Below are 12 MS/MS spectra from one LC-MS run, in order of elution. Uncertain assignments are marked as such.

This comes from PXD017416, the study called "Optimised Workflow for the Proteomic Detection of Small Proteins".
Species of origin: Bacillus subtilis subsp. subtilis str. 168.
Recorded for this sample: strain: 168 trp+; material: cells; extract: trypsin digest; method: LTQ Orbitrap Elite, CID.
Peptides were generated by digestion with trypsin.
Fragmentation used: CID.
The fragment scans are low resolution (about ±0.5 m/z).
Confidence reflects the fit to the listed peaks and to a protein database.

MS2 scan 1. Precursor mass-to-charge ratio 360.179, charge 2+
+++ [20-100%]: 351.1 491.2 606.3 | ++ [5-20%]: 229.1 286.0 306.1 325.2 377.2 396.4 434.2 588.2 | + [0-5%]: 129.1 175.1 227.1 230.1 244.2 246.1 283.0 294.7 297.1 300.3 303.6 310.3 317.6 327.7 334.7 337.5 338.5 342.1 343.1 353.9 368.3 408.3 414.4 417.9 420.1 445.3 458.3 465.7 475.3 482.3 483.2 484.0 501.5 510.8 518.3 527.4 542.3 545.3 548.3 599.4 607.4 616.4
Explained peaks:
- y1, 175.1
- b2, 229.1
- b3, 286.0
- y6^2, 303.6
- y2, 306.1
- b4-H2O, 325.2
- parent-H2O^2, 351.1
- y3, 377.2
- y4, 434.2
- y5, 491.2
- b6-H2O, 527.4
- y6-H2O, 588.2
- y6, 606.3
- y6 isotope, 607.4
Proposed sequence: LN[+0.9840]GGAMR
Confidence: 99%
PTMs: deamidation on N2
Calculated mass: 718.3432 Da
Matched intensity: 82%
Precursor neutral mass: 718.343 Da

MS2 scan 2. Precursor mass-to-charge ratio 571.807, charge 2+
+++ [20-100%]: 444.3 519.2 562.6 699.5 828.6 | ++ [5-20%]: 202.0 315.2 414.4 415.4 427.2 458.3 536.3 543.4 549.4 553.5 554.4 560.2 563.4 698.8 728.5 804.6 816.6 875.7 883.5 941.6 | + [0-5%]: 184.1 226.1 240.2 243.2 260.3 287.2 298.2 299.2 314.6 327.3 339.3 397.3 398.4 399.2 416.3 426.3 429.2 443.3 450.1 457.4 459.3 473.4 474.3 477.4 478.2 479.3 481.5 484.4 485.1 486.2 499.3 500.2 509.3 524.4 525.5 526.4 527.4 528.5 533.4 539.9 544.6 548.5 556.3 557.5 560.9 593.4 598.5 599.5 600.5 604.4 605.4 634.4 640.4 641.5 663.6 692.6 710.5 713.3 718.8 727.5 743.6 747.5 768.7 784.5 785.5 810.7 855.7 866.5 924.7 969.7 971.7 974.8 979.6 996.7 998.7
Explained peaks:
- b2-H2O, 184.1
- y2-NH3, 243.2
- y2, 260.3
- a3, 287.2
- b3, 315.2
- b4-H2O, 426.3
- b4-NH3, 427.2
- b4, 444.3
- y4, 473.4
- parent-H2O^2, 562.6
- y6, 699.5
- y7, 828.6
- b8-NH3, 866.5
- b8, 883.5
- y8, 941.6
- b9-NH3, 979.6
Proposed sequence: [+57.0215]-SGLEPENVLK
Confidence: 60%
Alternatives: another sequence or form (40%)
Precursor neutral mass: 1141.599 Da

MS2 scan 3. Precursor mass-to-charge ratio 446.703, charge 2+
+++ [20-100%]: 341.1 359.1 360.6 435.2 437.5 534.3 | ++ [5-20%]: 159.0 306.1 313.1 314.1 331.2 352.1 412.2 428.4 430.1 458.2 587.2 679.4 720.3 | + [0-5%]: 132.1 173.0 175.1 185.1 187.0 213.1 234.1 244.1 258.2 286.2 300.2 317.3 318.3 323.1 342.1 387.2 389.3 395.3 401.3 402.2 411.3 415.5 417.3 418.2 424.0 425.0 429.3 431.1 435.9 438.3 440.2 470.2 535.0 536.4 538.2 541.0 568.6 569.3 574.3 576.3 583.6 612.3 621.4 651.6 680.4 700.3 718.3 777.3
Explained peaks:
- immonium W, 159.0
- y1, 175.1
- y2, 306.1
- a3, 331.2
- b3-H2O, 341.1
- b3, 359.1
- y5^2, 360.6
- y6^2, 389.3
- a4, 430.1
- y3, 435.2
- parent-H2O^2, 437.5
- b4-H2O, 440.2
- b4, 458.2
- y4, 534.3
- b5-H2O, 569.3
- b5, 587.2
- b6-H2O, 700.3
- b6, 718.3
- y5, 720.3
- y6, 777.3
Proposed sequence: N[+0.9840]GWVEMR
Confidence: 99%
PTMs: deamidation on N1
Calculated mass: 891.3909 Da
Matched intensity: 78%
Precursor neutral mass: 891.391 Da

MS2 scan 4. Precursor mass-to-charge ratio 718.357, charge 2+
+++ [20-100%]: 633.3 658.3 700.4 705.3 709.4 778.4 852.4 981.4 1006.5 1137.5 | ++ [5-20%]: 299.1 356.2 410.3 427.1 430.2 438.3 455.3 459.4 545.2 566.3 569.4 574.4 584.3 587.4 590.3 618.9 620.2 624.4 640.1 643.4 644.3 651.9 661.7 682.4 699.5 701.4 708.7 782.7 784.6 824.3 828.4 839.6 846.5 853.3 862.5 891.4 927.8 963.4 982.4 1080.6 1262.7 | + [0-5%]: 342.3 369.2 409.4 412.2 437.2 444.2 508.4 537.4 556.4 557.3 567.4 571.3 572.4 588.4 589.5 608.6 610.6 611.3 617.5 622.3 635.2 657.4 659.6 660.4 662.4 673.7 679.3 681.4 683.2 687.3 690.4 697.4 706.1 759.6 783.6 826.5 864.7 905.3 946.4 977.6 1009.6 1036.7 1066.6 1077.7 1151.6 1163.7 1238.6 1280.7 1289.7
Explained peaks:
- b5-H2O, 412.2
- b5, 430.2
- y4, 459.4
- b6, 545.2
- y5-H2O, 556.4
- y5, 574.4
- b7, 658.3
- a8, 687.3
- b8-H2O, 697.4
- parent-H2O^2, 709.4
- y7, 778.4
- b9, 862.5
- y8, 891.4
- y9, 1006.5
- b13, 1289.7
Proposed sequence: AADTADIGFDAQLK
Confidence: 99%
PTMs: none
Calculated mass: 1434.6991 Da
Matched intensity: 24%
Precursor neutral mass: 1434.699 Da

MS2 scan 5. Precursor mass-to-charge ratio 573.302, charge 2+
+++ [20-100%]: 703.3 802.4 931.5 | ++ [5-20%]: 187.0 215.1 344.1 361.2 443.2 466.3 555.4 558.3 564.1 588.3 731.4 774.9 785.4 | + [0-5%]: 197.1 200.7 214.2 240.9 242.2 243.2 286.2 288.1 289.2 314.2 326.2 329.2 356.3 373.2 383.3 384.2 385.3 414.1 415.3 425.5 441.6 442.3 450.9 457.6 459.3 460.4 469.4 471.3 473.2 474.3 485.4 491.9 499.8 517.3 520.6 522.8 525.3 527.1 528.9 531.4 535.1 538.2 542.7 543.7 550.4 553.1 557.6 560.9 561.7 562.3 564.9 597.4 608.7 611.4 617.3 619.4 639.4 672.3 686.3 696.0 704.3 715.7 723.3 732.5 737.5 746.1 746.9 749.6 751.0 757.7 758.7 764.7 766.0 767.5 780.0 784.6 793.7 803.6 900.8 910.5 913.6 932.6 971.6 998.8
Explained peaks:
- a2, 187.0
- b2, 215.1
- b3-H2O, 326.2
- b3 or y2-NH3, 344.1
- y2, 361.2
- b4, 443.2
- y8^2, 466.3
- y3, 474.3
- y9^2, 522.8
- y4, 531.4
- b5, 558.3
- parent-H2O^2, 564.1
- y5, 588.3
- b7, 672.3
- y6, 703.3
- y6 isotope, 704.3
- b8-H2O, 767.5
- y7, 802.4
- y7 isotope, 803.6
- y8, 931.5
- y8 isotope, 932.6
- b9, 971.6
Proposed sequence: TIEVDGGIWR
Confidence: 99%
PTMs: none
Calculated mass: 1144.5877 Da
Matched intensity: 65%
Precursor neutral mass: 1144.589 Da

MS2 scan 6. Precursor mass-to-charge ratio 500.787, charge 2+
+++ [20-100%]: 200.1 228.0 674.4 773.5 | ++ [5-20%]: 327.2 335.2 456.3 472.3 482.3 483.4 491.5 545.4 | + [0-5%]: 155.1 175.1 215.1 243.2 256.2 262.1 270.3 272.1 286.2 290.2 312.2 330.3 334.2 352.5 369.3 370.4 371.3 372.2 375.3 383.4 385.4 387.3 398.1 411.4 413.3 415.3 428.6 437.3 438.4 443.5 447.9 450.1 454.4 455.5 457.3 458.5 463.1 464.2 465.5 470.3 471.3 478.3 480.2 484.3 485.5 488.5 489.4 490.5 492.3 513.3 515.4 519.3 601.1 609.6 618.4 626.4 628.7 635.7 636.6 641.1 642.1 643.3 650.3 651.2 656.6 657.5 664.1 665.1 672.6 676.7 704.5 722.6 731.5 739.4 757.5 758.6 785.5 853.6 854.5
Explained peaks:
- a2, 200.1
- b2, 228.0
- y2, 262.1
- b3, 327.2
- y3, 375.3
- y7^2, 387.3
- b4, 456.3
- b4 isotope, 457.3
- parent-H2O^2, 491.5
- y5, 545.4
- b6, 626.4
- y6, 674.4
- y7, 773.5
Proposed sequence: [+57.0215]-GIVEGLLDK
Confidence: 60%
Alternatives: another sequence or form (40%)
Precursor neutral mass: 999.559 Da

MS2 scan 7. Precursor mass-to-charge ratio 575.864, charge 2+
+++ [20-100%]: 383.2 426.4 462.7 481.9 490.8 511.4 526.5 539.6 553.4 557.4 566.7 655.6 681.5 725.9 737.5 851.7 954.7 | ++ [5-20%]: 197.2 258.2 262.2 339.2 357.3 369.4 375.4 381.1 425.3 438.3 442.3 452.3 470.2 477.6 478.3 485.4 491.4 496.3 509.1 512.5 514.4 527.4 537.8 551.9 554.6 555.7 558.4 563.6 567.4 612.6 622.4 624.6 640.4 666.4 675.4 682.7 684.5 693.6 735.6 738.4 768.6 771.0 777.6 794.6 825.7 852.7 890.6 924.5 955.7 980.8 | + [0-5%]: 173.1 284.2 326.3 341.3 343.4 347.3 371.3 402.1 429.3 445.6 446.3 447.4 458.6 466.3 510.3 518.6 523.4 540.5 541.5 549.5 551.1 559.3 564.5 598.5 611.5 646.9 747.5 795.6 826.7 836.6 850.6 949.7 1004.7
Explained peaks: -
Proposed sequence: unknown
Precursor neutral mass: 1149.713 Da

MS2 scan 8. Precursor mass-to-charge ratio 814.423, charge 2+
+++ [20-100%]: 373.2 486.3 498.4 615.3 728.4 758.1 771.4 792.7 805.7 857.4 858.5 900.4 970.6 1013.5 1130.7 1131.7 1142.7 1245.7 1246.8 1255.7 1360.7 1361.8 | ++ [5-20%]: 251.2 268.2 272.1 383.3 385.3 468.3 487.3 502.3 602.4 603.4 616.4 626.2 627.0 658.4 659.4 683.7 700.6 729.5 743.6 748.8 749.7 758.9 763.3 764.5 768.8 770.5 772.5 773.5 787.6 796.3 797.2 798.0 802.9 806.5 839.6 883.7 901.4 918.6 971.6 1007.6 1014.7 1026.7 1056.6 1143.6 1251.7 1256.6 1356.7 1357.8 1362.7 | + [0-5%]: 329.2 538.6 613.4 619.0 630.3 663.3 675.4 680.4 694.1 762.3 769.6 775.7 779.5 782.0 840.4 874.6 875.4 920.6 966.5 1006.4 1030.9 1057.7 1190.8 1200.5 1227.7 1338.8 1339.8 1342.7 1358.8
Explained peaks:
- b2-NH3, 251.2
- b2, 268.2
- y2, 272.1
- y3, 373.2
- b3, 383.3
- y4-H2O, 468.3
- y4, 486.3
- y4 isotope, 487.3
- b4, 498.4
- y5, 615.3
- y5 isotope, 616.4
- a5, 630.3
- b5, 658.4
- b5 isotope, 659.4
- y6, 728.4
- y6 isotope, 729.5
- b6, 771.4
- b6 isotope, 772.5
- parent-H2O^2, 805.7
- y7, 857.4
- y7 isotope, 858.5
- b7, 900.4
- b7 isotope, 901.4
- y8, 970.6
- y8 isotope, 971.6
- b8, 1013.5
- b8 isotope, 1014.7
- y9, 1130.7
- y9 isotope, 1131.7
- b9, 1142.7
- b9 isotope, 1143.6
- y10, 1245.7
- y10 isotope, 1246.8
- b10, 1255.7
- b10 isotope, 1256.6
- y11-H2O, 1342.7
- b11, 1356.7
- b11 isotope, 1357.8
- y11, 1360.7
- y11 isotope, 1361.8
Proposed sequence: [+26.0157]-IKDDC[+57.0215]IELELTPR
Confidence: 65%
Alternatives: [+26.0157]-IKDDC[+57.0215]LELELTPR (5%); another sequence or form (30%)
The sequence fits with Ile and with Leu.
Precursor neutral mass: 1626.831 Da

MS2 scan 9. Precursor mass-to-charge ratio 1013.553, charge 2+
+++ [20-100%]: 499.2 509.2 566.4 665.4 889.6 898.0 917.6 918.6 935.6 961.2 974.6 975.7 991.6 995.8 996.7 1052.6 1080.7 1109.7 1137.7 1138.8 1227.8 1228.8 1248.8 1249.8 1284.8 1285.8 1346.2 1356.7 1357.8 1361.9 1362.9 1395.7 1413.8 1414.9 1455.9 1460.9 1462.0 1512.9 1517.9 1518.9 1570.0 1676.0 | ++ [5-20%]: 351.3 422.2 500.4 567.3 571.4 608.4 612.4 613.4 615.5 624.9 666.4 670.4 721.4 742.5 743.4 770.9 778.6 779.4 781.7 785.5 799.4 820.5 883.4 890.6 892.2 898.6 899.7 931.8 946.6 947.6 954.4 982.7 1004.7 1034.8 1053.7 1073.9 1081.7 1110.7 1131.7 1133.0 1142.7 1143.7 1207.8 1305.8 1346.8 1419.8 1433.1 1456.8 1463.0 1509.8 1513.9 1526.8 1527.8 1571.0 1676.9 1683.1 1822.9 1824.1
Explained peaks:
- y5, 509.2
- b5, 571.4
- y6, 608.4
- b6, 670.4
- y7, 721.4
- y14^2, 785.5
- b7, 799.4
- y8, 820.5
- y9, 917.6
- y9 isotope, 918.6
- b8, 946.6
- parent-H2O^2, 1004.7
- y10, 1080.7
- y10 isotope, 1081.7
- b9, 1109.7
- b9 isotope, 1110.7
- y11, 1227.8
- y11 isotope, 1228.8
- b11, 1305.8
- y12, 1356.7
- y12 isotope, 1357.8
- y13, 1455.9
- y13 isotope, 1456.8
- b13, 1517.9
- b13 isotope, 1518.9
- y14, 1570.0
- y14 isotope, 1571.0
- y15, 1683.1
Proposed sequence: [+57.0215]-KGTLNVEFYPVLVGSAFK
Confidence: 25%
Alternatives: KGTLNVEFYPVLVGSAFK[+57.0215] (15%); another sequence or form (60%)
The site of the modification is ambiguous.
Precursor neutral mass: 2025.091 Da

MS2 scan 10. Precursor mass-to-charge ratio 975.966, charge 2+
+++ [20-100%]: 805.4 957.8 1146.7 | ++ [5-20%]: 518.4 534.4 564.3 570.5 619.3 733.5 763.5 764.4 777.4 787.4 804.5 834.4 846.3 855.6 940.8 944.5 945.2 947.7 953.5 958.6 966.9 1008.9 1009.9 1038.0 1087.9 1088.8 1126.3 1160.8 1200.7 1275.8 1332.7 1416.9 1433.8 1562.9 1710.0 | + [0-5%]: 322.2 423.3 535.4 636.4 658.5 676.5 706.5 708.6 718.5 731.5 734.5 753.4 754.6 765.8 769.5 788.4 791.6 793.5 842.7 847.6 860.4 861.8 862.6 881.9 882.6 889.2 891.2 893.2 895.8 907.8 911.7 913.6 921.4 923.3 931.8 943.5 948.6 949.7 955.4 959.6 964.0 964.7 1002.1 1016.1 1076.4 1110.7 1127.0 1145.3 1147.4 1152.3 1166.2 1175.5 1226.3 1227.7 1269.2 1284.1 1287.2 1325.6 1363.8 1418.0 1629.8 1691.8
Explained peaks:
- y3, 423.3
- b4, 518.4
- y4, 570.5
- b6, 676.5
- y5, 733.5
- y5 isotope, 734.5
- a7, 777.4
- b7-H2O, 787.4
- b7-H2O isotope, 788.4
- b7, 805.4
- y6, 834.4
- y14^2, 855.6
- y7, 921.4
- y9, 1146.7
- y11, 1332.7
- b12-H2O, 1363.8
- y12, 1433.8
- y13, 1562.9
- b14, 1629.8
- y14-H2O, 1691.8
Proposed sequence: [+57.0215]-IAFETGEPQSTYFTFR
Confidence: 85%
Alternatives: another sequence or form (15%)
PTMs: carbamidomethylation on the N-terminus
Calculated mass: 1949.9159 Da
Matched intensity: 40%
Precursor neutral mass: 1949.917 Da

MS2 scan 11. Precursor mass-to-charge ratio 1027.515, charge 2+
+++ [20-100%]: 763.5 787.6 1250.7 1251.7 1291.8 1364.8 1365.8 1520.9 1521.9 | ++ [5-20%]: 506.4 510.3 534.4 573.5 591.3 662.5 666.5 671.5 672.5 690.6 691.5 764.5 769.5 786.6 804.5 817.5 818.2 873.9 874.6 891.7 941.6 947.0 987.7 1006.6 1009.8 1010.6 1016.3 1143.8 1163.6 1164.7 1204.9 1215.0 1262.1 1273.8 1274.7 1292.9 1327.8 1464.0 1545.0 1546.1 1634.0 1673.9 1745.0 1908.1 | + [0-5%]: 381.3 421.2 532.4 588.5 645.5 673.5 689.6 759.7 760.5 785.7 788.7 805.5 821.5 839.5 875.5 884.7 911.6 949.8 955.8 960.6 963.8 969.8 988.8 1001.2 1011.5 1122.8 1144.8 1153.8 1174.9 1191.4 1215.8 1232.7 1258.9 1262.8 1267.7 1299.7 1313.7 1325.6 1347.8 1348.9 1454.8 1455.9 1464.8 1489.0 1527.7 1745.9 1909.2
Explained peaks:
- y3, 381.3
- b4, 421.2
- a5, 506.4
- y4, 510.3
- b5, 534.4
- b6-H2O, 573.5
- a7, 662.5
- y6, 666.5
- b7-H2O, 672.5
- b7-H2O isotope, 673.5
- b7, 690.6
- b7 isotope, 691.5
- y7, 763.5
- y7 isotope, 764.5
- b8-H2O, 786.6
- b8-NH3, 787.6
- b8-NH3 isotope, 788.7
- b8, 804.5
- b8 isotope, 805.5
- y15^2, 817.5
- y16^2, 873.9
- y8, 891.7
- y17^2, 955.8
- y9, 1006.6
- y10, 1153.8
- b11, 1163.6
- b11 isotope, 1164.7
- y11-H2O, 1232.7
- y11, 1250.7
- y11 isotope, 1251.7
- b12-H2O, 1273.8
- b12-NH3, 1274.7
- b12, 1291.8
- b12 isotope, 1292.9
- y12-NH3, 1347.8
- y12-NH3 isotope, 1348.9
- y12, 1364.8
- y12 isotope, 1365.8
- y13, 1464.0
- y14, 1520.9
- y14 isotope, 1521.9
- b15, 1545.0
- b15 isotope, 1546.1
- y15, 1634.0
- b16, 1673.9
- b17, 1745.0
- b17 isotope, 1745.9
- b18, 1908.1
- b18 isotope, 1909.2
Proposed sequence: SGYLLGVNPFDQPGVEAYK
Confidence: 99%
PTMs: none
Calculated mass: 2053.0157 Da
Matched intensity: 76%
Precursor neutral mass: 2053.015 Da

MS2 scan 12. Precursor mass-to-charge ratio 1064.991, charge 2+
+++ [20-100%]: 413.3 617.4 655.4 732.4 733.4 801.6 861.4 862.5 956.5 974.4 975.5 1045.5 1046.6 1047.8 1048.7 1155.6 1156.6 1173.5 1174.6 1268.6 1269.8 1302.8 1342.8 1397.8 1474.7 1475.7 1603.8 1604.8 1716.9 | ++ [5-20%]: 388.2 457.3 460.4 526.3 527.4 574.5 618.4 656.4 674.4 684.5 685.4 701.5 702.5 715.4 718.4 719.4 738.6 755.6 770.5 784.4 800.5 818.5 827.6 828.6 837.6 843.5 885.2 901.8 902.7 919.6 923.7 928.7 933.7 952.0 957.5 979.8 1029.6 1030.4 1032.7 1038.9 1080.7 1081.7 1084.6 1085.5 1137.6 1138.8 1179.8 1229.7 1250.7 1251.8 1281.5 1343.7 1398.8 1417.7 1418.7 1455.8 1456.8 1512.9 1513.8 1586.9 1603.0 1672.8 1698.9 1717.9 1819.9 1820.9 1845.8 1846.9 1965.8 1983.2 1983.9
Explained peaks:
- b3, 413.3
- y3, 457.3
- b4, 526.3
- b4 isotope, 527.4
- y4, 617.4
- y4 isotope, 618.4
- b5, 655.4
- b5 isotope, 656.4
- a6, 684.5
- y5-NH3, 715.4
- y5, 732.4
- y5 isotope, 733.4
- b7, 827.6
- b7 isotope, 828.6
- y6, 861.4
- y6 isotope, 862.5
- y15^2, 923.7
- b8, 956.5
- y7, 974.4
- y7 isotope, 975.5
- y8, 1045.5
- y8 isotope, 1046.6
- b9, 1084.6
- b9 isotope, 1085.5
- b10-H2O, 1137.6
- b10, 1155.6
- b10 isotope, 1156.6
- y9, 1173.5
- b11-H2O, 1250.7
- b11-NH3, 1251.8
- b11, 1268.6
- b11 isotope, 1269.8
- b12, 1397.8
- b12 isotope, 1398.8
- y11, 1417.7
- y11 isotope, 1418.7
- y12, 1474.7
- y12 isotope, 1475.7
- y13, 1603.8
- y13 isotope, 1604.8
- b14, 1672.8
- y14-H2O, 1698.9
- y14, 1716.9
- y14 isotope, 1717.9
- b15, 1819.9
- b15 isotope, 1820.9
- y15, 1845.8
- y15 isotope, 1846.9
- b16-NH3, 1965.8
Proposed sequence: [+57.0215]-LIELEGDEQALEDC[+57.0215]FYK
Confidence: 90%
PTMs: carbamidomethylation on the N-terminus and carbamidomethylation on C14
Calculated mass: 2127.9671 Da
Matched intensity: 67%
Precursor neutral mass: 2127.967 Da